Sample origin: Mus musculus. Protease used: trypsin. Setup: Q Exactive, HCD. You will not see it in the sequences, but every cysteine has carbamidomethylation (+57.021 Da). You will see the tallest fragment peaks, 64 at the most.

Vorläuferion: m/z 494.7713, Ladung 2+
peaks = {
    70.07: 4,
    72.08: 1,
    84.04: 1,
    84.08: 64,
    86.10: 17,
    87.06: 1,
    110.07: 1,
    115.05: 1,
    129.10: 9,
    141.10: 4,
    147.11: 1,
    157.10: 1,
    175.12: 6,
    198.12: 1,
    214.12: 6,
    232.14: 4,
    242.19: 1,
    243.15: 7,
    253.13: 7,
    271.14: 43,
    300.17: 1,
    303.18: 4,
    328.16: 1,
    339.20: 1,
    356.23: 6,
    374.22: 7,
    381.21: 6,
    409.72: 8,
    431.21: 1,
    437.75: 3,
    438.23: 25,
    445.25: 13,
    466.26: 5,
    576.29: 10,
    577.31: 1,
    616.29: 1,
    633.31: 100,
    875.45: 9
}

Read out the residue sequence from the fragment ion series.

The neutral mass calculated from the precursor m/z 494.7713 and charge 2+ is 987.528 Da.

The y ladder begins at 19.018 (water plus a proton) and is read from the C-terminus:
y1 175.12: +156.10 = R
y2 232.14: +57.02 = G
y3 303.18: +71.04 = A
y4 374.22: +71.04 = A
y5 445.25: +71.03 = A
y6 576.29: +131.04 = M
y7 633.31: +57.02 = G
y ion 875.45: +242.14 = maybe E + L/I, or K + N; order not shown
Spacing between the final y ion and MH+: 113.09 = L/I

Combined: L[242.14]GMAAAGR. These steps give only the mass of each gap. I and L are not distinguished.

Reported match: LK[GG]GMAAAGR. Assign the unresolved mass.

K[GG] weighs 242.138, for the gap of 242.14.
Whole peptide: calculated 987.528 Da, measured 987.528.

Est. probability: 99%
Peaks accounted for:
y1: 175.12
y2: 232.14
y3: 303.18
y4: 374.22
y5: 445.25
y6: 576.29
y7: 633.31
y8: 875.45
y8(2+): 438.23
b2: 356.23
y7-NH3: 616.29
b2-NH3: 339.20
AAA internal: 214.12
AAAG internal: 271.14
K[GG]G internal: 300.17
K[GG]GM internal: 431.21
Imm-L/I: 86.10